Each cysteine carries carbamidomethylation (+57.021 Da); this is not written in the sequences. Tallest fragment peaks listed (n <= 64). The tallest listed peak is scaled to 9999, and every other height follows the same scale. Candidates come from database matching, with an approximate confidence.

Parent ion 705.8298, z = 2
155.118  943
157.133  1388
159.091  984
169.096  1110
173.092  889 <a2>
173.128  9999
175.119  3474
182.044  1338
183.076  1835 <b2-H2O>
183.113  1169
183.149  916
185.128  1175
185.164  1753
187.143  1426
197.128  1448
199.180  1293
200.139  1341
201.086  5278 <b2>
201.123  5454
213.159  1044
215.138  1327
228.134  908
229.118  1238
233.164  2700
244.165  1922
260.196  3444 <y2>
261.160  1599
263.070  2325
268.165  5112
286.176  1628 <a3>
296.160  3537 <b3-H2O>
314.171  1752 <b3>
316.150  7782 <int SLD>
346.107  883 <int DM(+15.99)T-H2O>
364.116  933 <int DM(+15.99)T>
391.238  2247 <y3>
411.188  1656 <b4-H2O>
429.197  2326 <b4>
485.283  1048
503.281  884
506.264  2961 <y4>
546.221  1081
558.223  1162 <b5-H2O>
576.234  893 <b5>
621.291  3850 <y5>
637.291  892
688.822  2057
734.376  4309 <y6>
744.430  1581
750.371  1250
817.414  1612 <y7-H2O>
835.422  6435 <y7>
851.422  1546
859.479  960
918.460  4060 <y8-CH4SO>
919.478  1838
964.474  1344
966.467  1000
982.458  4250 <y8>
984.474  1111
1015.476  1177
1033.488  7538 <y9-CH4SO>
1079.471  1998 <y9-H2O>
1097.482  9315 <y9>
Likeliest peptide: (+42.01)-ASLDM(+15.99)TLDDMIK
Posterior probability: 99%
Next best: none
Modified residues: acetylation on the N-terminus and oxidation on M5; Calculated monoisotopic mass: 1409.6418 Da; Bonds covered: 9 of 11; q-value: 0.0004; Residues the ladder does not order: A1-S2, I11-K12

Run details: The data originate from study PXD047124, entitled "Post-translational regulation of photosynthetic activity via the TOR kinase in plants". The sample under study is from Nicotiana benthamiana. Experimental condition: material: leaf; treatment: AZD-8055 (TOR inhibitor); dose: 10 µM. Digested with trypsin. Instrument and fragmentation method: Q Exactive, HCD.